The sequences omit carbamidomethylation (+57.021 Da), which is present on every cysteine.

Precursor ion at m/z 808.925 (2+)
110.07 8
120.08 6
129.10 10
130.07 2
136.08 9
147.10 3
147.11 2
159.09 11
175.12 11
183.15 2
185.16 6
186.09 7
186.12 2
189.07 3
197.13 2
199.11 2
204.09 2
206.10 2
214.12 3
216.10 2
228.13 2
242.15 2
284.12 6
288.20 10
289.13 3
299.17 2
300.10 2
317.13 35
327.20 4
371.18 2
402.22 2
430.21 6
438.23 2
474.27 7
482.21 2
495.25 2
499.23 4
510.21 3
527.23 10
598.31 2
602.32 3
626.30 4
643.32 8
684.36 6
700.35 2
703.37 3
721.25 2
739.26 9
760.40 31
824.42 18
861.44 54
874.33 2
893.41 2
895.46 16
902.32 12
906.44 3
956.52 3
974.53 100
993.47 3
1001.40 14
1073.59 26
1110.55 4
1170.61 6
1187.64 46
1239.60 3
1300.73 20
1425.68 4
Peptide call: MGQLNVLTGTQGEIR
Match probability: 0.99
Alternative assignments: none found
Calculated mass: 1615.8352 Da
Share of listed intensity explained: 68%
Cleavages seen: 12 of 14
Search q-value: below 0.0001
Organism: Solanum lycopersicum
Neutral mass: 1615.835 Da
Order not fixed by the main ion series: M1-G2, G12-E13
Identified fragments: {"y1": 175.12, "internal GQ": 186.09, "internal NV-CO": 186.12, "b2": 189.07, "internal NV": 214.12, "internal LN": 228.13, "internal QL": 242.15, "y2": 288.20, "a3": 289.13, "internal GQL": 299.17, "b3-NH3": 300.10, "b3": 317.13, "internal LNV": 327.20, "a4": 402.22, "b4": 430.21, "y4": 474.27, "b5-NH3": 527.23, "y5": 602.32, "b6-NH3": 626.30, "b6": 643.32, "y6": 703.37, "y7": 760.40, "y8": 861.44, "y9-H2O": 956.52, "y9": 974.53, "y10": 1073.59, "y11-NH3": 1170.61, "y11": 1187.64, "y12": 1300.73}

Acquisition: Sample organism: Solanum lycopersicum. Sample conditions: strain: Micro-Tom; material: stamens from 10 mm floral buds. The protease used was trypsin. These spectra were measured on Q Exactive.